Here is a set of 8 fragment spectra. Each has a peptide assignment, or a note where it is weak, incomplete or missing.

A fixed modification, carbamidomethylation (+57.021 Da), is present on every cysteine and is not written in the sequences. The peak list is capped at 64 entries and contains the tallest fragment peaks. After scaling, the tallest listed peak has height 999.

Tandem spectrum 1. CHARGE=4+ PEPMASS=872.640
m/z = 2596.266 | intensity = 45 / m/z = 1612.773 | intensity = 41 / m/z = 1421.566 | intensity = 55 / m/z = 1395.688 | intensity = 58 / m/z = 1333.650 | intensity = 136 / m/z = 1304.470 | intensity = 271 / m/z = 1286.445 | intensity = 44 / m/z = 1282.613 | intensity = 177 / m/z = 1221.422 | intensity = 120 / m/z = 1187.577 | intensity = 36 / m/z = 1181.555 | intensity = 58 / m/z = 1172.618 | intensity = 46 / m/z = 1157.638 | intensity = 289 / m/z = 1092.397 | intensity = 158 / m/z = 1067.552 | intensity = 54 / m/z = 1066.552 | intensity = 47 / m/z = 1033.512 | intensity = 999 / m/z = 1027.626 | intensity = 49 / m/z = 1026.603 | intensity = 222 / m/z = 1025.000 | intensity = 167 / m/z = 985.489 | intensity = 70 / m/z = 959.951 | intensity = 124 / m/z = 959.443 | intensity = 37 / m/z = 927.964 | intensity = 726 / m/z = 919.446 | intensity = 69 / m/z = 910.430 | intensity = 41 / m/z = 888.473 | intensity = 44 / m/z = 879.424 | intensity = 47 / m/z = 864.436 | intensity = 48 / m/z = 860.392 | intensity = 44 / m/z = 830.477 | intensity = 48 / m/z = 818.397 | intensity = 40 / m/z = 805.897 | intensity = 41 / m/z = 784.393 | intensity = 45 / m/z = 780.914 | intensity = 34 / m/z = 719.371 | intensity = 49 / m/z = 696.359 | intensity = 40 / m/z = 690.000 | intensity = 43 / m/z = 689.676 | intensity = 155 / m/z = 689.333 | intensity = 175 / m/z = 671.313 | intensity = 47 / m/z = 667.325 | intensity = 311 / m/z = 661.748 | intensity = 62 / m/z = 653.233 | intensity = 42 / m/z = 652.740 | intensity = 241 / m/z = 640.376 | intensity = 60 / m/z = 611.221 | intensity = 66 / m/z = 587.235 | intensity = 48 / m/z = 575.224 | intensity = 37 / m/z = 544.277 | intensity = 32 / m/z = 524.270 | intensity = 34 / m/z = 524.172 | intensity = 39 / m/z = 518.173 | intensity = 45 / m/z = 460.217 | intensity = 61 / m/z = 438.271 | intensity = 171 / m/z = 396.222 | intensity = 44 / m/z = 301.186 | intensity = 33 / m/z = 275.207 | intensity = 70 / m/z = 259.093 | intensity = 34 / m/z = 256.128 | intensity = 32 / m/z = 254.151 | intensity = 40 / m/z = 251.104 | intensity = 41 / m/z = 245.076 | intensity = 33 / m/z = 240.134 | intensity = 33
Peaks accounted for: 1033.51: y17++, 927.96: y15++, 1304.47: b12-H2O, 652.74: b12-H2O++, 1282.61: y10, 689.33: y17+++, 438.27: y3, 1025.00: y17-NH3++, 1092.40: b10, 1221.42: b11, 275.21: y2, 919.45: y15-NH3++, 611.22: b11++, 661.75: b12++, 460.22: internal PFSQ, 1181.56: y9, 1395.69: y11, 1421.57: b13, 1067.55: y8 13C, 879.42: y14++, 671.31: internal PNPFSQ, 1066.55: y8, 518.17: b5, 396.22: y6-H2O++, 653.23: b12-NH3++, 805.90: y13++, 696.36: y5, 259.09: internal EE, 245.08: internal DE
Possible sequences:
1. GDEDTKDDSEETVPNPFSQLTDQELEEYKK picked at isotope +1 (80%)
2. GDEDTKDDSEETVPN[+0.9840]PFSQLTDQELEEYKK (10%)
Either deamidation, or the instrument picked a heavier isotope.

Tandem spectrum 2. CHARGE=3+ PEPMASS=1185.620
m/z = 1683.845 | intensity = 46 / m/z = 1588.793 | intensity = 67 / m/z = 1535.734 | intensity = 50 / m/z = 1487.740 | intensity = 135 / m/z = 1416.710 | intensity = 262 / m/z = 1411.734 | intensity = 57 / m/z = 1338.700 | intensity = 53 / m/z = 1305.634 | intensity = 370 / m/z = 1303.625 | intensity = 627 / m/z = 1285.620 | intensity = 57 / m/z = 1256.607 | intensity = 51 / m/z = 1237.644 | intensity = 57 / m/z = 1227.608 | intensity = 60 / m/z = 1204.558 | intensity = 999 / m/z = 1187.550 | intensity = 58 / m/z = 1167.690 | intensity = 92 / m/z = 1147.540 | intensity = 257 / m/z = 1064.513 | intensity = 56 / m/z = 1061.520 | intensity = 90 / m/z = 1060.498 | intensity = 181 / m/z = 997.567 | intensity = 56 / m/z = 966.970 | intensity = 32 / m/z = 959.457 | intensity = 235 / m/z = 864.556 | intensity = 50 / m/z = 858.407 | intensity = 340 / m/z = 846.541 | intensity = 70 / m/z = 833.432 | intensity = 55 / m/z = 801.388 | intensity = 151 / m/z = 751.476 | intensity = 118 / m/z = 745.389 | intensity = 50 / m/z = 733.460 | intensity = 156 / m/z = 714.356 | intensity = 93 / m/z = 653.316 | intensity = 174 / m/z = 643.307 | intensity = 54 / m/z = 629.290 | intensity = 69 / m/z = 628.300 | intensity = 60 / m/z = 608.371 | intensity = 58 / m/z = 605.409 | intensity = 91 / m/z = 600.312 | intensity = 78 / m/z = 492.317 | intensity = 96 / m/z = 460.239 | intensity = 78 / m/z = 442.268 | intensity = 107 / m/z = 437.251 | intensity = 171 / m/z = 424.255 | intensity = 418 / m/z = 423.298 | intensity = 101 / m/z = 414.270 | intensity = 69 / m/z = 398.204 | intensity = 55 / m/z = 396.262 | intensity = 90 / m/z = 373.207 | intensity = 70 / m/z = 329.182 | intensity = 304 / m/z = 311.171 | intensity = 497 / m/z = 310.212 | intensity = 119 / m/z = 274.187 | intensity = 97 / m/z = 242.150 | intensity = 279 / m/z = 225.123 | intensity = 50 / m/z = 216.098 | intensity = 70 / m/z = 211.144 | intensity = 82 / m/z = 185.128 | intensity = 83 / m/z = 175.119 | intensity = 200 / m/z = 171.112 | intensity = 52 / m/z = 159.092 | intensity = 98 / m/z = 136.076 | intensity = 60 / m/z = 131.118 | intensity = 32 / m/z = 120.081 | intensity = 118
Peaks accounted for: 1204.56: y11, 1303.63: y12, 311.17: b3-H2O, 424.26: b4-H2O, 858.41: y7, 329.18: b3, 242.15: b2, 1416.71: y13, 1147.54: y10, 959.46: y8, 175.12: y1, 1060.50: y9, 437.25: y3, 733.46: b7-H2O, 801.39: y6, 1487.74: y14, 310.21: internal PLV, 751.48: b7, 120.08: immonium F, 442.27: b4, 423.30: internal IPLV, 274.19: y2, 714.36: y5, 185.13: internal AI, 211.14: internal IP, 600.31: y4, 846.54: b8-H2O, 216.10: internal QS, 414.27: a4, 1588.79: y15, 136.08: immonium Y, 608.37: internal PLVIGQ, 1285.62: y12-H2O, 643.31: y12-H2O++, 171.11: internal IG, 864.56: b8, 225.12: b2-NH3
Possible sequences:
1. IQSIPLVIGQFLEAVDQNTAIVGSTTGSNYYVR picked at isotope +1 (65%)
2. IQSIPLVIGQFLEAVDQN[+0.9840]TAIVGSTTGSNYYVR (10%)
3. IQSIPLVIGQ[+0.9840]FLEAVDQNTAIVGSTTGSNYYVR (5%)
4. IQSIPLVIGQFLEAVDQ[+0.9840]NTAIVGSTTGSNYYVR (5%)

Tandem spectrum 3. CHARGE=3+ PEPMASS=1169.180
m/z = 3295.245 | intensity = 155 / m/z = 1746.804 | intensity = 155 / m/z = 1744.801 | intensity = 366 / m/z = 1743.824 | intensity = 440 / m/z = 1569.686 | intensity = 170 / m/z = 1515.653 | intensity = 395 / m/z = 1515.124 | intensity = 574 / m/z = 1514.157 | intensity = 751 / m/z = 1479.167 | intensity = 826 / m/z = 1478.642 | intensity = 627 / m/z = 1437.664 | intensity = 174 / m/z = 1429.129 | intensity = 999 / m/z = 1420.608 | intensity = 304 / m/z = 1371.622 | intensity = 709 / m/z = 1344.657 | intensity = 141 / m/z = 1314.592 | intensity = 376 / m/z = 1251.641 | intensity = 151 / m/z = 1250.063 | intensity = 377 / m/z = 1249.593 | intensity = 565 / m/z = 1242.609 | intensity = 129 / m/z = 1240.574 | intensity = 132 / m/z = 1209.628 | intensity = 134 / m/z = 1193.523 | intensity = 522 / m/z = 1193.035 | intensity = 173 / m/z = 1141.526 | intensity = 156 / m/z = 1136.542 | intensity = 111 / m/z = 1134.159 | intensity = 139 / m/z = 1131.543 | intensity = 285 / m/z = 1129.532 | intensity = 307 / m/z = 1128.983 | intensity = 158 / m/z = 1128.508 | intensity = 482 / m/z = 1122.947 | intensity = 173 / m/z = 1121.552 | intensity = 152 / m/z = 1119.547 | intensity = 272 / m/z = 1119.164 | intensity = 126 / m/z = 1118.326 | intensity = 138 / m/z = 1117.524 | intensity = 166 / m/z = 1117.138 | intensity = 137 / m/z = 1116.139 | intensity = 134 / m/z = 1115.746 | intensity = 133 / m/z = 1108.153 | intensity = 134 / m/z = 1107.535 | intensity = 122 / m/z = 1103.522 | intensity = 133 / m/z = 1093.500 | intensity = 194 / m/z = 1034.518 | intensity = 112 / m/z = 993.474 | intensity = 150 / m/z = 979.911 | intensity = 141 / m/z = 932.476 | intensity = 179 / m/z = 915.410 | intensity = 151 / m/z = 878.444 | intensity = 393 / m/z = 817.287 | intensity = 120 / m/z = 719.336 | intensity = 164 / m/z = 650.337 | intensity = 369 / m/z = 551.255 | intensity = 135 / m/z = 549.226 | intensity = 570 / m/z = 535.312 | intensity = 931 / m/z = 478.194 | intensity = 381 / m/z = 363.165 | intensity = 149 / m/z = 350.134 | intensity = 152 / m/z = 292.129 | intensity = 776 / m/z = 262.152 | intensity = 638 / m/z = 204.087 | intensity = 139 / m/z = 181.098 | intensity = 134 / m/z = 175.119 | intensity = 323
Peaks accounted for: 1429.13: y24++, 535.31: y4, 292.13: internal YQ, 1514.16: y26++, 1371.62: y23++, 1478.64: y25++, 549.23: b5, 1249.59: y21++, 1128.51: y19++, 878.44: y7, 478.19: b4, 650.34: y5, 175.12: y1, 1420.61: y12-NH3, 1437.66: y12, 1193.04: y20++, 1569.69: y27-NH3++, 719.34: y12++, 350.13: b3, 993.47: y8, 363.17: internal YQA, 1240.57: y21-H2O++
Possible sequences:
1. ADYQAVDDEIEANLEEFDISEDDIDDGFRR picked at isotope +1 (90%)

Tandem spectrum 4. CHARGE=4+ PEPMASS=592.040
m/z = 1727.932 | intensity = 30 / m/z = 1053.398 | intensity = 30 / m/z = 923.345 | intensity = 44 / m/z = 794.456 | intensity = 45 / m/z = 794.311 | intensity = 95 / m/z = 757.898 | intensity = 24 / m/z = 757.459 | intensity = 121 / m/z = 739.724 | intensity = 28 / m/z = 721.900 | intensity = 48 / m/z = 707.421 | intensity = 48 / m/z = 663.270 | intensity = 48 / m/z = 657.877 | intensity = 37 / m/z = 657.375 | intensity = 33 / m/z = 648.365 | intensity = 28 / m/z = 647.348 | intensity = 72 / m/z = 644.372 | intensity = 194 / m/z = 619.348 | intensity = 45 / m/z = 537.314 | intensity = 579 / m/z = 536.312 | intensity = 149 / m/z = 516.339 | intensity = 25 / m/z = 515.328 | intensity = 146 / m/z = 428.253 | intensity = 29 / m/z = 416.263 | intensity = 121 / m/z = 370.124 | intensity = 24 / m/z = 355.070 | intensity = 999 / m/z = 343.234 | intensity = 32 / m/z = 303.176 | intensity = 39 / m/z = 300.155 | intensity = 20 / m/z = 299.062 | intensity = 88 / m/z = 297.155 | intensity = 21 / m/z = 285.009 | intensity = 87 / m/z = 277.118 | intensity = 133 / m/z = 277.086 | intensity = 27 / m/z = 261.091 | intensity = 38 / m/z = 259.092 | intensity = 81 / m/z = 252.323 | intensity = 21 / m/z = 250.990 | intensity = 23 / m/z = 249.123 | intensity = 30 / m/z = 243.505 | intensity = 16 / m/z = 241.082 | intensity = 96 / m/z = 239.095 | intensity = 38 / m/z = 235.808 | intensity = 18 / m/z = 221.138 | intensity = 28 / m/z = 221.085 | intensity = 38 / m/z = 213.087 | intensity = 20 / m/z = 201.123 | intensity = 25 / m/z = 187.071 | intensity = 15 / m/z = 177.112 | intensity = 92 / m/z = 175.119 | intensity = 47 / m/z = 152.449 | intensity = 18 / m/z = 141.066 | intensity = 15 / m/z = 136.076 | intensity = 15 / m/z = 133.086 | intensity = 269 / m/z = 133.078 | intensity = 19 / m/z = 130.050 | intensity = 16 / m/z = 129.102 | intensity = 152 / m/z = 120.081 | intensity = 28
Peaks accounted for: 644.37: y5, 536.31: y9++, 515.33: y4, 416.26: y3, 757.46: y6, 794.31: b6, 721.90: y12++, 663.27: b5, 175.12: y1, 923.35: b7, 303.18: y2, 657.88: y11++ 13C, 657.38: y11++, 428.25: internal LGEK, 648.37: y11-H2O++, 277.09: b2, 213.09: b2-CH4SO, 300.16: internal ELG
Possible sequences:
1. M[+15.9949]EKEEMEEELGEKIEVLQR (85%)
2. another sequence or form (15%)

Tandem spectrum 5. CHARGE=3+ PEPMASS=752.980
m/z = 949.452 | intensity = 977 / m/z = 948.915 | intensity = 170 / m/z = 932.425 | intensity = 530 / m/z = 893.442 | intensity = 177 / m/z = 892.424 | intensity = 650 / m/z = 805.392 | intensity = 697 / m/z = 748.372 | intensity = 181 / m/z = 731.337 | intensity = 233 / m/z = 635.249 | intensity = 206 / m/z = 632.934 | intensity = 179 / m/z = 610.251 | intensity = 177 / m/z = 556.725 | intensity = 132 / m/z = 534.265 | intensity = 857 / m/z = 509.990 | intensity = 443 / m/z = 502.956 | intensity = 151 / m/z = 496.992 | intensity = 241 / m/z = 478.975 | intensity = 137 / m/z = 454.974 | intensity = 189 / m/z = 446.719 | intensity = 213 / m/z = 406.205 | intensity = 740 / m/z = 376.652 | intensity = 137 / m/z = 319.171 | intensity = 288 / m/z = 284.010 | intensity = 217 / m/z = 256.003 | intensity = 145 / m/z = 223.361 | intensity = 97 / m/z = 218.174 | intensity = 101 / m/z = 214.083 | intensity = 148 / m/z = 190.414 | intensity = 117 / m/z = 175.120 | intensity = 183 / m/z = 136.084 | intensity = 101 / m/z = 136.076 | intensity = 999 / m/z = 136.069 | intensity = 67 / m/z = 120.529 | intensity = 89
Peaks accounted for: 136.08: immonium Y, 949.45: y10, 534.27: y5, 406.21: y4, 805.39: y8, 892.42: y9, 932.43: y10-NH3, 319.17: y3, 731.34: y7-NH3, 446.72: y9++, 635.25: b8-H2O, 175.12: y1, 748.37: y7, 214.08: b3-H2O
Possible sequences:
1. GSSSGGGYSSGSSSYGSGGR[+0.9840]QSGSR (90%)

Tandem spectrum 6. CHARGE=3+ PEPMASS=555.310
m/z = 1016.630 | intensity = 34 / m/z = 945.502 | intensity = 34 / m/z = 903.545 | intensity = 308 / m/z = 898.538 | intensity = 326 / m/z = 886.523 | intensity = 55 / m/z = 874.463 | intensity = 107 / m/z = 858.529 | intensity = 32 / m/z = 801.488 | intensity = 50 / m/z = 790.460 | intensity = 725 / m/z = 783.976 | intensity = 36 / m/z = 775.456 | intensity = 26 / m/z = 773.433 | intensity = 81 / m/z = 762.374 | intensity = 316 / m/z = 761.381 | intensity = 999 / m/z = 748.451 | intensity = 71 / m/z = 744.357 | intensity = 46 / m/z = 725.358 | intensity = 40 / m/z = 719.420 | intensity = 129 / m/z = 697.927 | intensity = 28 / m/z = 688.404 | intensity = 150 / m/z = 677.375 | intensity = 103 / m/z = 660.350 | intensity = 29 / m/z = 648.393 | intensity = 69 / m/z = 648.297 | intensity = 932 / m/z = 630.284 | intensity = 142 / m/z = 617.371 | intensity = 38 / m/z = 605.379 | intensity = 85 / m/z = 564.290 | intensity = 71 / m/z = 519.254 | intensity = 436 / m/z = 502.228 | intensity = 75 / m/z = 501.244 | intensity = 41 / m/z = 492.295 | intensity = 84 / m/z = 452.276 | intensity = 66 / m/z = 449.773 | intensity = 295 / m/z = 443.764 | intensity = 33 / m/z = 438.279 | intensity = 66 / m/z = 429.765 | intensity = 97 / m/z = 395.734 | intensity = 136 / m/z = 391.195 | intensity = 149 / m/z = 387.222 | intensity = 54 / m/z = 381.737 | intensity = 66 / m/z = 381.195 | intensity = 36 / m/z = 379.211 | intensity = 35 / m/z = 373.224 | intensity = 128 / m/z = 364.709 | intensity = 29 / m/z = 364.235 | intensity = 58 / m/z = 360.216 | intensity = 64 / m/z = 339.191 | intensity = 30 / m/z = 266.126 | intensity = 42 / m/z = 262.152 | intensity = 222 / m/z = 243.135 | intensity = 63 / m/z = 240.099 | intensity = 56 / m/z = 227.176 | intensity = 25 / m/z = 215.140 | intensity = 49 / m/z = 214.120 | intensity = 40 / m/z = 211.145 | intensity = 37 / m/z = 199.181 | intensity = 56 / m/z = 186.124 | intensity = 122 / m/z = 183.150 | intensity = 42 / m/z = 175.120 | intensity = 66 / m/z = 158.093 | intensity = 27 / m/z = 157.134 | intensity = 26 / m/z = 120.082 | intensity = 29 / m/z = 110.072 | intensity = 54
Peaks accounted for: 761.38: y6, 648.30: y5, 790.46: b7, 519.25: y4, 903.55: b8, 262.15: y2, 391.20: y3, 630.28: y5-H2O, 395.73: b7++, 719.42: b6, 874.46: y7, 605.38: b5, 492.30: b4, 773.43: b7-NH3, 502.23: y4-NH3, 175.12: y1, 452.28: b8++, 360.22: b6++, 243.14: internal LE, 364.24: b3, 199.18: a2, 886.52: b8-NH3, 387.22: b7-NH3++, 110.07: immonium H, 215.14: internal LE-CO, 744.36: y6-NH3, 266.13: internal HQ, 501.24: y4-H2O, 381.20: y6++, 379.21: internal LHQ, 945.50: y8, 1016.63: b9, 443.76: b8-NH3++, 158.09: y1-NH3, 227.18: b2
Possible sequences:
1. LLHQLNALLEQESR (99%)

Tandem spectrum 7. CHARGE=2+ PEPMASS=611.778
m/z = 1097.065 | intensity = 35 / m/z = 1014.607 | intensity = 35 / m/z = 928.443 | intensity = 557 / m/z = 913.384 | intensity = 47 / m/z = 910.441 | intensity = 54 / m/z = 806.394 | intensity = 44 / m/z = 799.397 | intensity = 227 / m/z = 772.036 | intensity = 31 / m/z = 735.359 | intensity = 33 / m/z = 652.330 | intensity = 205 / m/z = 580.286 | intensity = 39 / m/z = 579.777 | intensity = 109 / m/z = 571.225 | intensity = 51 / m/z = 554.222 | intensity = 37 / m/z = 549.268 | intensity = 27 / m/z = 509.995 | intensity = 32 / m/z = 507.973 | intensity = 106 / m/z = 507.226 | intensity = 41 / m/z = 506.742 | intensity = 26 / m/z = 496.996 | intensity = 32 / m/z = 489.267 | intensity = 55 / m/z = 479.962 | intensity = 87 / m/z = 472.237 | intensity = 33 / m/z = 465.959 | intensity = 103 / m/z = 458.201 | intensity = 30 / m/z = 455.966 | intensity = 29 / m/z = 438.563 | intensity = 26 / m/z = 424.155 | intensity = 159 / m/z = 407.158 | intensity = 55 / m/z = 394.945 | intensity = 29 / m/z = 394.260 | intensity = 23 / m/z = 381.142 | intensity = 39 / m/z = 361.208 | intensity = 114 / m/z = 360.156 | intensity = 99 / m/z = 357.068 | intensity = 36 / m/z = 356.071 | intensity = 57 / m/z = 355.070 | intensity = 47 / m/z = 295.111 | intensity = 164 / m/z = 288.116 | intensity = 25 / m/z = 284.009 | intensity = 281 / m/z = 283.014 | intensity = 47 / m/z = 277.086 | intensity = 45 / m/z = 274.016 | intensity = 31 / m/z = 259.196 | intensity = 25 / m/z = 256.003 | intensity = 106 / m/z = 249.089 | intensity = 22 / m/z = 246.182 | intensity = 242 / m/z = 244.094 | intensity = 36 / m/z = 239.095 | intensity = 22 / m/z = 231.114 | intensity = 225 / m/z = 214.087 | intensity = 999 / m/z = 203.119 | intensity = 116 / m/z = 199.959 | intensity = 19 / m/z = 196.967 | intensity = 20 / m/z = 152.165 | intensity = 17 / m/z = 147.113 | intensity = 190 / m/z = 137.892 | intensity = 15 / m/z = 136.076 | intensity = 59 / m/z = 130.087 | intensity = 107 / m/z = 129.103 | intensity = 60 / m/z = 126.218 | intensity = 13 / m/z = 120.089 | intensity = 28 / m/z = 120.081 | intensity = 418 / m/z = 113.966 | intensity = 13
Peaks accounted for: 928.44: y7, 120.08: immonium F, 246.18: y2, 799.40: y6, 231.11: b2-CH4SO, 652.33: y5, 147.11: y1, 295.11: b2, 424.16: b3, 361.21: y3, 579.78: prec-CH4SO++, 130.09: y1-NH3, 360.16: b3-CH4SO, 129.10: y1-H2O, 136.08: immonium Y, 489.27: y4, 407.16: internal YQD, 910.44: y7-H2O, 571.23: b4, 277.09: internal M[+15.9949]E, 507.23: b4-CH4SO, 554.22: internal FYQD, 244.09: internal QD, 472.24: y4-NH3, 249.09: internal M[+15.9949]E-CO
Possible sequences:
1. FM[+15.9949]EFYQDVK (99%)

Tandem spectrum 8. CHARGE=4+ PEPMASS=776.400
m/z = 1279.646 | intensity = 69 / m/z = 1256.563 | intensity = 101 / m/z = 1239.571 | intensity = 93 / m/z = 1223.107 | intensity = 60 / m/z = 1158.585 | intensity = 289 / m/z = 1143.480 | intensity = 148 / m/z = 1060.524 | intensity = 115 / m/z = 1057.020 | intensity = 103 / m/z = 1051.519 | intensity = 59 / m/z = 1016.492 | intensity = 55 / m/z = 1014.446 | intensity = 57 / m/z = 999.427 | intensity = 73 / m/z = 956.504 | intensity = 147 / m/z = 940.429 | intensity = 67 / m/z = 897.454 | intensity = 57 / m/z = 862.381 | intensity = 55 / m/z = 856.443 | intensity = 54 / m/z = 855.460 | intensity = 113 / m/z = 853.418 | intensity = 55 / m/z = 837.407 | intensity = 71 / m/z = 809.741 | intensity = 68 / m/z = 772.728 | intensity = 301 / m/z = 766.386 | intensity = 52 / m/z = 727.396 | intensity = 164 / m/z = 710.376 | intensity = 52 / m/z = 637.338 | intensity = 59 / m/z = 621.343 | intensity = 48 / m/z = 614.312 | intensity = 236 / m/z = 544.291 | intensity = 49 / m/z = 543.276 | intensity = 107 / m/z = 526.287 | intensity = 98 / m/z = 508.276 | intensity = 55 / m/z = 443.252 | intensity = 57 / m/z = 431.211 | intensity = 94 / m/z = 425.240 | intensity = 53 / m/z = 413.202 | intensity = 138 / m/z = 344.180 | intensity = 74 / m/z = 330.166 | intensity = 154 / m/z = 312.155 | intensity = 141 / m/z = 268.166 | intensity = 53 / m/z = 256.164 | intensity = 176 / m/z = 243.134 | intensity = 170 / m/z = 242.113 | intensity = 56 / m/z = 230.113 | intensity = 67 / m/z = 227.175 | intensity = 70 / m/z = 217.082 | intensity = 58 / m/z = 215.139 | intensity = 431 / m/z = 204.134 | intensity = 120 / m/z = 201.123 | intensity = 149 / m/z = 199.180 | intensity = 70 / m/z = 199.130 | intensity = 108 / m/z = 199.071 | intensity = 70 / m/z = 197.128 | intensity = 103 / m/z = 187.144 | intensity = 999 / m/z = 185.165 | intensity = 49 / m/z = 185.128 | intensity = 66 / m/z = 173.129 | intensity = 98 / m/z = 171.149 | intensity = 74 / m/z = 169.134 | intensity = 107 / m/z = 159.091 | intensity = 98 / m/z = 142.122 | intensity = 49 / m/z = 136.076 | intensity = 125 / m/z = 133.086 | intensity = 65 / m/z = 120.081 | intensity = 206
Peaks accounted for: 187.14: a2, 215.14: b2, 772.73: y21+++, 1158.59: y21++, 243.13: internal IE, 330.17: internal IES, 201.12: internal SI, 312.16: internal IES-H2O, 413.20: b4-H2O, 204.13: y2, 1060.52: y19++, 197.13: b2-H2O, 526.29: b5-H2O, 173.13: internal SI-CO, 431.21: b4, 344.18: b3, 999.43: y9, 199.07: internal ES-H2O, 199.18: internal IL-CO, 227.18: internal IL, 1279.65: y23++, 1223.11: y22++, 1051.52: y19-H2O++, 217.08: internal ES, 443.25: internal IESI, 862.38: y8, 1016.49: y18-NH3++, 268.17: internal PVA, 544.29: b5
Possible sequences:
1. TIESILEPVAQQISHLVIMHEEGEVDGK picked at isotope +1 (90%)

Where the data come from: Derived from Homo sapiens. The proteins had been digested by trypsin. Fragmentation method: HCD.